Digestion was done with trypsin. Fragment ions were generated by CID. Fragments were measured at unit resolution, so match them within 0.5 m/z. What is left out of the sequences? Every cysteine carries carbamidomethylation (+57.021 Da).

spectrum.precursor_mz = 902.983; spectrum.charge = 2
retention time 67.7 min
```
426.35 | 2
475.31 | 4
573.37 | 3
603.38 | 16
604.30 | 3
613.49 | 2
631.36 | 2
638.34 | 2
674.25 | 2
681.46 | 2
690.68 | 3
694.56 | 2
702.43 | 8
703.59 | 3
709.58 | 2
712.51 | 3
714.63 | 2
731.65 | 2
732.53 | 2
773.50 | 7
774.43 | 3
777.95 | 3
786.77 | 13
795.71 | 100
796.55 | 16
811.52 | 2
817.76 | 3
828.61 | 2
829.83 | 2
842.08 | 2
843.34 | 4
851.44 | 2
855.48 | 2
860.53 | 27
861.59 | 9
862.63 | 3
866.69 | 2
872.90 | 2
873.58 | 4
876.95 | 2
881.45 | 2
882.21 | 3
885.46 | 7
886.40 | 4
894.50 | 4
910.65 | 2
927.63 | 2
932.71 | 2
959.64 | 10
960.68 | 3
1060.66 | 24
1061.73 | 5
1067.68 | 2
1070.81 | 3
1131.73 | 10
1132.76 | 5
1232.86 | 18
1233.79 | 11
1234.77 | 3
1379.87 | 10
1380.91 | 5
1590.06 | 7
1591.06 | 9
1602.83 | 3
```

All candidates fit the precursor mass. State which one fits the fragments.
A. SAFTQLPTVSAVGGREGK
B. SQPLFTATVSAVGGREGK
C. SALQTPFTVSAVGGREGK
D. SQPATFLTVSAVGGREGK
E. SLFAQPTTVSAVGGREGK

The answer is SQPLFTATVSAVGGREGK, option B.

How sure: very strong, 99%
Assignments:
* 795.71 = y16^2+
* 860.53 = y9
* 1060.66 = y11
* 1232.86 = y13
* 603.38 = y6
* 786.77 = y16-H2O^2+
* 1233.79 = y13 iso1
* 1379.87 = y14
* 959.64 = y10
* 1131.73 = y12
* 861.59 = y9 iso1
* 1591.06 = y16 iso1
* 702.43 = y7
* 1590.06 = y16
* 773.50 = y8
* 1132.76 = y12 iso1
* 1380.91 = y14 iso1
* 1061.73 = y11 iso1
* 604.30 = y6 iso1
* 774.43 = y8 iso1
* 960.68 = y10 iso1
* 573.37 = b5
* 703.59 = y7 iso1
* 690.68 = y14^2+
* 828.61 = b8-H2O
* 927.63 = b9-H2O
* 426.35 = b4